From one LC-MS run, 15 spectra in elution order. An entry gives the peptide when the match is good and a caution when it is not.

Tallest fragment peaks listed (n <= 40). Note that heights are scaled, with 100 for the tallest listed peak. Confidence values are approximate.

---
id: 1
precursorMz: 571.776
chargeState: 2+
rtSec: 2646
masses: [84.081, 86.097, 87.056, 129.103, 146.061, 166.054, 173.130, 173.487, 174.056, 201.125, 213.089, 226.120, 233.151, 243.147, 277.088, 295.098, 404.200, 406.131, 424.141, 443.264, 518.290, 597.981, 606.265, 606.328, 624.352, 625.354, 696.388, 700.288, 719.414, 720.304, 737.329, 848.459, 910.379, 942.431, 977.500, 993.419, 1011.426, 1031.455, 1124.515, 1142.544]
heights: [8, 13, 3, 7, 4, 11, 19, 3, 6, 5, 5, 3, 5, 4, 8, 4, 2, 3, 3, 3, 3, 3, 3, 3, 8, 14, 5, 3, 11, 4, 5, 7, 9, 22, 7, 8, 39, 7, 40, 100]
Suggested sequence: SLNKYIEEM(ox)
Reliability: high
Runners-up: -
Elemental formula: C49H79N11O18S
Intensity explained: 55%
Cleavages seen: 6 of 8
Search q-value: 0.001
Protein: Golgin subfamily B member 1 (GOLGB1, Q14789)
Peaks accounted for:
- parent, 1142.54
- y(7), 942.43
- a(2), 173.13
- imm L/I, 86.10
- b(6), 719.41
- y(1), 166.05
- imm K-NH3, 84.08
- y(2)-H2O, 277.09
- b(7), 848.46
- b(8), 977.50
- b(2), 201.13
- y(2), 295.10
- imm N, 87.06
- y(3), 424.14
- y(3)-H2O, 406.13
- y(5), 700.29
- b(5), 606.33
- b(4), 443.26

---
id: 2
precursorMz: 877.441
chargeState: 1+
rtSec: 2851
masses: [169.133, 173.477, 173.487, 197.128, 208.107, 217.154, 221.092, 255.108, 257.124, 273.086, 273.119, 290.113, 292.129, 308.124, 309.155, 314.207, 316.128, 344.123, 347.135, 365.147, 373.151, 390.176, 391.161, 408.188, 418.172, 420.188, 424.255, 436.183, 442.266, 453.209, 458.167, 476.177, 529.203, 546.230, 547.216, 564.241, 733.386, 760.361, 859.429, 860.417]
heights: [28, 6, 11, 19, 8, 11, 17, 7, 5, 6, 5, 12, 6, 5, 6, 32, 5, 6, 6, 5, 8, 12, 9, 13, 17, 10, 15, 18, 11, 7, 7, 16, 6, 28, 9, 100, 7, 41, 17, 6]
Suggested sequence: GSYGAQPVV
Reliability: high
Runners-up: -
Elemental formula: C39H60N10O13
Intensity explained: 76%
Cleavages seen: 7 of 8
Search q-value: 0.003
Protein: RNA-binding protein 14 (RBM14, Q96PK6)
Peaks accounted for:
- b(6), 564.24
- b(8), 760.36
- y(3), 314.21
- int PV-CO, 169.13
- b(6)-H2O, 546.23
- int PV, 197.13
- b(5), 436.18
- int YG, 221.09
- b(5)-H2O, 418.17
- parent-H2O, 859.43
- y(4)-H2O, 424.26
- a(5), 408.19
- y(4), 442.27
- y(2), 217.15
- int YGAQ, 420.19
- b(6)-NH3, 547.22
- y(7), 733.39
- int YGA, 292.13
- b(4)-H2O, 347.14
- parent-NH3, 860.42
- b(3), 308.12
- b(4), 365.15
- int GAQ, 257.12

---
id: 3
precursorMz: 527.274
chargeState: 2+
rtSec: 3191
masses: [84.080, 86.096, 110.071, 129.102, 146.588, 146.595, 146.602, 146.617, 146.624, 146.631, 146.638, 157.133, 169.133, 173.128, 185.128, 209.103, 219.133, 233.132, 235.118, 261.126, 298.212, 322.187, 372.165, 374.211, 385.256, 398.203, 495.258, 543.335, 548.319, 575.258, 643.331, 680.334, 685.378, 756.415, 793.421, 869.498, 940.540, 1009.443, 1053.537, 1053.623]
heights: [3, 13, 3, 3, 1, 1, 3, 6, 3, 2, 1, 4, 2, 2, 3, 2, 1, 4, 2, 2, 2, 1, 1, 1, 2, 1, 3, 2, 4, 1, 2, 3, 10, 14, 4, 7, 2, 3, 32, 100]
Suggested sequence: M(ox)LLANPHEL
Reliability: fairly high
Runners-up: -
Elemental formula: C46H76N12O14S
Intensity explained: 26%
Cleavages seen: 4 of 8
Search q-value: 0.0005
Protein: Protein DDI1 homolog 2 (DDI2, Q5TDH0)
Peaks accounted for:
- parent, 1053.54
- imm L/I, 86.10
- y(7), 793.42
- a(2), 233.13
- y(4), 495.26
- imm H, 110.07
- y(6), 680.33
- b(2), 261.13
- b(3), 374.21
- y(3), 398.20
Probably mixed in: ALIAHYPRI (2+), giving b(2) 185.13, b(3) 298.21, y(3) 385.26, y(4) 548.32, y(5) 685.38, y(6) 756.42, y(7) 869.50

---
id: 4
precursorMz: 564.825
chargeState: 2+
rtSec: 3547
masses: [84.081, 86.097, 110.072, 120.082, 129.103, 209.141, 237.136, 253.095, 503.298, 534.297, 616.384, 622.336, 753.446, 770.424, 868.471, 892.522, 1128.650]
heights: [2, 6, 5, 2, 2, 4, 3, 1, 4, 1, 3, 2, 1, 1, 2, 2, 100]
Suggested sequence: HVYEKIINL
Reliability: fairly high
Runners-up: -
Elemental formula: C53H85N13O14
Intensity explained: 16%
Cleavages seen: 2 of 8
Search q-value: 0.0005
Protein: WD repeat-containing protein 48 (WDR48, Q8TAF3)
Peaks accounted for:
- imm L/I, 86.10
- imm H, 110.07
- a(2), 209.14
- b(2), 237.14
- y(7), 892.52
- imm K-NH3, 84.08
- b(6), 770.42

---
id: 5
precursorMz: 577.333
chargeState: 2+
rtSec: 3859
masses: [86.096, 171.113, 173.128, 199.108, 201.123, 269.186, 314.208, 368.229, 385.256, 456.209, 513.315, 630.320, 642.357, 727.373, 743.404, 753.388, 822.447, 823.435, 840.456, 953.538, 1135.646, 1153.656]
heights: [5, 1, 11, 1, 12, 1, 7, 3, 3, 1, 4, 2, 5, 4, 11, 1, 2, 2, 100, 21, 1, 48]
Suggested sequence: SLLPTEQPRL
Reliability: high
Runners-up: -
Elemental formula: C51H88N14O16
Intensity explained: 96%
Cleavages seen: 6 of 9
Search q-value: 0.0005
Protein: Adrenocortical dysplasia protein homolog (ACD, Q96AP0)
Peaks accounted for:
- y(7), 840.46
- parent, 1153.66
- y(8), 953.54
- b(2), 201.12
- y(6), 743.40
- a(2), 173.13
- b(3), 314.21
- y(5), 642.36
- imm L/I, 86.10
- y(4), 513.32
- y(3), 385.26
- y(3)-NH3, 368.23
- y(7)-H2O, 822.45
- y(7)-NH3, 823.44
- int PTEQ, 456.21
- int PT-CO, 171.11
- int PT, 199.11

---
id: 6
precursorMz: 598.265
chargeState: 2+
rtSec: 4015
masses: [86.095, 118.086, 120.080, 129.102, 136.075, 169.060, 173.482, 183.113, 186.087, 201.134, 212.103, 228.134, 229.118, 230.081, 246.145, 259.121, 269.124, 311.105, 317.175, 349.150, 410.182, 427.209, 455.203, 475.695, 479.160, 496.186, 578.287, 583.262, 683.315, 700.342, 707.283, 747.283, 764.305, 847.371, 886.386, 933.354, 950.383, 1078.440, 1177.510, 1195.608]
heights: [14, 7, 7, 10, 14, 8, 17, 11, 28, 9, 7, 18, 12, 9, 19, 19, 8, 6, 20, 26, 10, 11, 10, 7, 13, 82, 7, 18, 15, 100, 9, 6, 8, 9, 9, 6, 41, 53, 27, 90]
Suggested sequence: GQYM(ox)PNGWQV
Reliability: high
Runners-up: -
Elemental formula: C53H74N14O16S
Intensity explained: 67%
Cleavages seen: 7 of 9
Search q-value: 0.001
Protein: Cytotoxic granule associated RNA binding protein TIA1 (TIA1, P31483)
Peaks accounted for:
- y(6), 700.34
- b(4), 496.19
- b(9), 1078.44
- b(8), 950.38
- b(2), 186.09
- b(3), 349.15
- y(2), 246.15
- int PNGWQ, 583.26
- y(2)-H2O, 228.13
- y(6)-NH3, 683.32
- imm Y, 136.08
- b(4)-NH3, 479.16
- y(2)-NH3, 229.12
- int PNGW, 455.20
- y(7), 847.37
- b(6), 707.28
- b(8)-CH4SO, 886.39
- int PNG, 269.12
- b(7), 764.31
- b(2)-NH3, 169.06
- y(1), 118.09
- int PN, 212.10
- b(8)-NH3, 933.35
- int YM(ox), 311.11
- b(7)-NH3, 747.28

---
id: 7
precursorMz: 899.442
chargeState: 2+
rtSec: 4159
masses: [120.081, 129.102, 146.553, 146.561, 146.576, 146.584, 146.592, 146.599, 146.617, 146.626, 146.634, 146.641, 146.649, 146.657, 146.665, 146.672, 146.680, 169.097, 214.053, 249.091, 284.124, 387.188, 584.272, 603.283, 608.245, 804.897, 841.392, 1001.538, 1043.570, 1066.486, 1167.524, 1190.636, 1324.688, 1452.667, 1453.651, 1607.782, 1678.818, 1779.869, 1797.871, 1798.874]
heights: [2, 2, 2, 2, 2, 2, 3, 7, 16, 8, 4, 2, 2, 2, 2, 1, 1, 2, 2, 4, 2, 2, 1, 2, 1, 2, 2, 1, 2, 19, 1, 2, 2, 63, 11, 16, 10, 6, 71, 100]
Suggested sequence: TM(ox)MEVFLQEKSPAVAT
Reliability: fairly high
Runners-up: TMM(ox)EVFLQEKSPAVAT (very low)
Positional isomers that this scan does not fully resolve.
Elemental formula: C78H128N18O26S2
Intensity explained: 54%
Cleavages seen: 5 of 15
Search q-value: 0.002
Protein: Ubiquitin-associated protein 2-like (UBAP2L, Q14157)
Peaks accounted for for the first candidate:
- parent isotope, 1798.87
- parent, 1797.87
- b(14), 1607.78
- b(15), 1678.82
- b(2), 249.09
- y(10), 1043.57
- y(11), 1190.64
- imm F, 120.08
- b(5), 608.25

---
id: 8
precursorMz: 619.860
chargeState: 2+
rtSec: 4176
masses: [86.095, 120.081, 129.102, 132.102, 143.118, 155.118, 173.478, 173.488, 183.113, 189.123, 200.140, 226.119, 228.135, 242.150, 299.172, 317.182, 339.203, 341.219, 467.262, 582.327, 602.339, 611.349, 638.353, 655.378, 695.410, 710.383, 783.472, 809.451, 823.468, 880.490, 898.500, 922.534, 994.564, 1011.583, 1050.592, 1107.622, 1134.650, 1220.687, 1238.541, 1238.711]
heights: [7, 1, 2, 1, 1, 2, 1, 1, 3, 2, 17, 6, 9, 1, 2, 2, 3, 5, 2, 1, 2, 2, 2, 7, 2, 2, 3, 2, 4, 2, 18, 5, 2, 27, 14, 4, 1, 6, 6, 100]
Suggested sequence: NLLDKPQLQGI
Reliability: high
Runners-up: -
Elemental formula: C55H95N15O17
Intensity explained: 87%
Cleavages seen: 8 of 10
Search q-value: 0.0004
Peaks accounted for:
- parent, 1238.71
- y(9), 1011.58
- y(8), 898.50
- a(2), 200.14
- b(9), 1050.59
- b(2), 228.14
- y(6), 655.38
- imm L/I, 86.10
- int PQ, 226.12
- b(3), 341.22
- b(8), 922.53
- b(10), 1107.62
- int PQL, 339.20
- y(7), 783.47
- b(7), 809.45
- y(9)-NH3, 994.56
- y(3)-H2O, 299.17
- y(8)-H2O, 880.49
- y(2), 189.12
- y(6)-NH3, 638.35
- parent-NH3++, 611.35
- y(3), 317.18
- int PQLQ, 467.26
- y(1), 132.10
- int QL, 242.15

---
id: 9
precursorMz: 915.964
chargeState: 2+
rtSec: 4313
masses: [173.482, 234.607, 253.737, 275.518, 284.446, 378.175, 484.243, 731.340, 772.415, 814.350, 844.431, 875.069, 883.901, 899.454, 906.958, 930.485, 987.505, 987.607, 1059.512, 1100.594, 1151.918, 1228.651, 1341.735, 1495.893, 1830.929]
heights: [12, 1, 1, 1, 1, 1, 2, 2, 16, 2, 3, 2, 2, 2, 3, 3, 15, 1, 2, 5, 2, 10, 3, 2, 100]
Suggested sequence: ATMEGIGAIGGTPPAFNRA
Reliability: fairly high
Runners-up: -
Elemental formula: C79H127N23O25S
Intensity explained: 84%
Cleavages seen: 6 of 18
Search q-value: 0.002
Protein: Non-POU domain-containing octamer-binding protein (NONO, Q15233)
Peaks accounted for:
- parent, 1830.93
- y(7), 772.42
- y(10), 987.51
- y(13), 1228.65
- y(11), 1100.59
- b(9), 844.43
- y(9), 930.49
- parent-H2O++, 906.96
- y(14), 1341.74
- b(8), 731.34
- b(12), 1059.51

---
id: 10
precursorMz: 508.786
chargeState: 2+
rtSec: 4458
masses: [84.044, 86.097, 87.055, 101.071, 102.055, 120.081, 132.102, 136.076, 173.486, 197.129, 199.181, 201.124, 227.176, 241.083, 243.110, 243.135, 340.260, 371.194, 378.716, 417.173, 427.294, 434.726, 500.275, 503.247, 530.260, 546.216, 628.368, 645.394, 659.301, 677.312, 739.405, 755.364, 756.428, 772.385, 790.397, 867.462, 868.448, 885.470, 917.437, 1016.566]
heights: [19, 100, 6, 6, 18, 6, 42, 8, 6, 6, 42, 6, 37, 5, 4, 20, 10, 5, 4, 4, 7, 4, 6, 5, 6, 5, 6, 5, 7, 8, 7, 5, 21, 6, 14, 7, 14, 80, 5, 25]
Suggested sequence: LLLSSNQEL
Reliability: high
Runners-up: -
Elemental formula: C44H77N11O16
Intensity explained: 89%
Cleavages seen: 7 of 8
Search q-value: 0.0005
Protein: Protein unc-45 homolog A (UNC45A, Q9H3U1)
Peaks accounted for:
- imm L/I, 86.10
- b(8), 885.47
- y(1), 132.10
- a(2), 199.18
- b(2), 227.18
- parent, 1016.57
- b(7), 756.43
- y(2)-H2O, 243.14
- imm E-H2O, 84.04
- imm E, 102.06
- b(8)-NH3, 868.45
- y(7), 790.40
- b(3), 340.26
- y(6), 677.31
- y(6)-H2O, 659.30
- b(4), 427.29
- b(8)-H2O, 867.46
- b(7)-NH3, 739.41
- imm Q, 101.07
- y(7)-H2O, 772.39
- imm N, 87.06
- b(6), 628.37
- parent-NH3++, 500.28
- int LS, 201.12
- y(3)-H2O, 371.19
- y(4), 503.25
- int NQ, 243.11
- int SSNQ, 417.17

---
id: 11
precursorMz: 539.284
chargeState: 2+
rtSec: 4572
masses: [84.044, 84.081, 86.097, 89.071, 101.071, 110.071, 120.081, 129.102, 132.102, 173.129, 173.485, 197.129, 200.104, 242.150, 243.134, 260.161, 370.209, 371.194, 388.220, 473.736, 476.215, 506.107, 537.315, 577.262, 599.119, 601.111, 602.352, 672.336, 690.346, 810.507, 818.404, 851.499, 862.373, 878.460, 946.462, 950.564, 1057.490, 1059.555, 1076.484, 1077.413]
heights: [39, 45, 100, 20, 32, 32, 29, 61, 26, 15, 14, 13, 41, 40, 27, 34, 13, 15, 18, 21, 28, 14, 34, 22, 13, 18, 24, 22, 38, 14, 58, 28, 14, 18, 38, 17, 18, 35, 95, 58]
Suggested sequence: AQFETLQQL
Reliability: high
Runners-up: -
Elemental formula: C48H76N12O16
Intensity explained: 53%
Cleavages seen: 6 of 8
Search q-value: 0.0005
Protein: Tyrosine-protein kinase Fyn (FYN, P06241)
Peaks accounted for:
- imm L/I, 86.10
- b(7), 818.40
- b(2), 200.10
- y(2)-H2O, 242.15
- imm E-H2O, 84.04
- b(6), 690.35
- b(8), 946.46
- y(2), 260.16
- imm Q, 101.07
- imm F, 120.08
- b(4), 476.22
- y(2)-NH3, 243.13
- y(1), 132.10
- y(5), 602.35
- b(5), 577.26
- b(6)-H2O, 672.34
- y(7), 878.46
- y(3), 388.22
- y(3)-NH3, 371.19
- y(3)-H2O, 370.21

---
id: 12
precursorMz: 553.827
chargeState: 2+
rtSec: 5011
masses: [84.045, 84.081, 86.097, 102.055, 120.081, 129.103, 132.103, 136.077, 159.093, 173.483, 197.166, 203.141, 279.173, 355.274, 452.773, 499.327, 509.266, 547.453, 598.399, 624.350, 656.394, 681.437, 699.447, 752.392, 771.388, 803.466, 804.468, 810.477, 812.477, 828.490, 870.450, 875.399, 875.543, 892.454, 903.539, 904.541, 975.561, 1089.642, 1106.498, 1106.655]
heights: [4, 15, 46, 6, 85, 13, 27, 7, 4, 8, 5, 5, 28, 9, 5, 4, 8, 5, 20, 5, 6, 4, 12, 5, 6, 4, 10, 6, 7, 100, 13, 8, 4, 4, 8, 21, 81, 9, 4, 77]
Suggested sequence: KLISGVTEFL
Reliability: high
Runners-up: -
Elemental formula: C52H87N11O15
Intensity explained: 77%
Cleavages seen: 6 of 9
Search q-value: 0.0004
Protein: Thyrotropin-releasing hormone-degrading ectoenzyme (TRHDE, Q9UKU6)
Peaks accounted for:
- b(8), 828.49
- imm F, 120.08
- b(9), 975.56
- parent, 1106.66
- imm L/I, 86.10
- y(2), 279.17
- y(1), 132.10
- b(6), 598.40
- imm K-NH3, 84.08
- b(7), 699.45
- b(3), 355.27
- y(4), 509.27
- imm E, 102.06
- b(8)-H2O, 810.48
- y(7), 752.39
- b(5), 499.33
- b(7)-H2O, 681.44
- imm E-H2O, 84.05

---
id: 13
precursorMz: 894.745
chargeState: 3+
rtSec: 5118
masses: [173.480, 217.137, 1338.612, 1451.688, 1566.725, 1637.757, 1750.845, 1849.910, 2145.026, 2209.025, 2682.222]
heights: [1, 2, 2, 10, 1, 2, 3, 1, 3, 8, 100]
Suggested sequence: MLNDPDM(ox)VLADPATEDTFRMDRL
Reliability: medium
Runners-up: M(ox)LNDPDMVLADPATEDTFRMDRL (very low)
Positional isomers that this scan does not fully resolve.
Protein: CREB-regulated transcription coactivator 1 (CRTC1, Q6UUV9)
Peaks accounted for for the first candidate:
- parent, 2682.22
- y(12), 1451.69
- y(19), 2209.03
- y(15), 1750.85
- y(19)-CH4SO, 2145.03
- y(14), 1637.76
- a(2), 217.14
- y(16), 1849.91
- y(13), 1566.73

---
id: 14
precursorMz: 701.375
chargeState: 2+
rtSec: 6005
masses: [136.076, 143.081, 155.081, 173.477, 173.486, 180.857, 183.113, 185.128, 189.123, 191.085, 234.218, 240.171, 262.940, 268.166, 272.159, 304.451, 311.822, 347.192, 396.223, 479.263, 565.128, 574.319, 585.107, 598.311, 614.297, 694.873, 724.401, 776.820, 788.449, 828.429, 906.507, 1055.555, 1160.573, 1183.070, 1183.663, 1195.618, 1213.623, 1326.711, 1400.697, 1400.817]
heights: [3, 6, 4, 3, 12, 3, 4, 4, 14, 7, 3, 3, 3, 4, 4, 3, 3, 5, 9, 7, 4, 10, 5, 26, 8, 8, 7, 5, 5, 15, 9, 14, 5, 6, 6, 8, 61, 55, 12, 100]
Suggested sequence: SMPGLQTINLSALG
Reliability: fairly high
Runners-up: -
Elemental formula: C60H104N16O20S
Intensity explained: 49%
Cleavages seen: 6 of 13
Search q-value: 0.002
Protein: Transcription factor Sp1 (SP1, P08047)
Peaks accounted for:
- b(12), 1213.62
- b(13), 1326.71
- b(8), 828.43
- b(10), 1055.56
- y(2), 189.12
- y(6), 574.32
- int PGLQ, 396.22
- b(12)-H2O, 1195.62
- b(6), 614.30
- a(2), 191.09
- y(12), 1183.66
- y(4), 347.19
- y(8), 788.45
- int PG, 155.08
- int AL, 185.13
- int PGL, 268.17
- int LSA, 272.16

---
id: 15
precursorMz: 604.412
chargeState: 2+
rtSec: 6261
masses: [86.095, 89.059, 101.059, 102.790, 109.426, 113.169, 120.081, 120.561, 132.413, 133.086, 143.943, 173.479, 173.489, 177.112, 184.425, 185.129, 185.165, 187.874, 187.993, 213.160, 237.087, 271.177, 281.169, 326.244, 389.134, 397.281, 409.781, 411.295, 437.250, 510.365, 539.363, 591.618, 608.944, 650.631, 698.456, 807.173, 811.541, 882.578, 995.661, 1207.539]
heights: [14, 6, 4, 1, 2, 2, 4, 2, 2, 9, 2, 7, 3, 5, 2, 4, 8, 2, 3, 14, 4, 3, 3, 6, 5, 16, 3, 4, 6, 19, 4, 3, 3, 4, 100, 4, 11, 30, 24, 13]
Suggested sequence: VLIALPSLRIL
Reliability: fairly high
Runners-up: -
Elemental formula: C58H106N14O13
Intensity explained: 70%
Cleavages seen: 4 of 10
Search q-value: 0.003
Protein: Cytochrome c oxidase subunit 2 (MT-CO2, P00403)
Peaks accounted for:
- y(6), 698.46
- y(8), 882.58
- y(9), 995.66
- b(5), 510.37
- b(4), 397.28
- imm L/I, 86.10
- b(2), 213.16
- y(7), 811.54
- a(2), 185.17
- b(3), 326.24
- int LIAL, 411.30
- int IA, 185.13

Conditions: Taxon: Homo sapiens. Sample details: run type: fraction series; strain: SK-N-MC expressing HLA-A*02:01; material: cells; health: Ewing sarcoma; treatment: untreated; extract: HLA class I peptides (bb7.2 immunoprecipitation); fraction: 2. The analysis was done without digesting the sample with a protease. The peptides were measured on Orbitrap Fusion.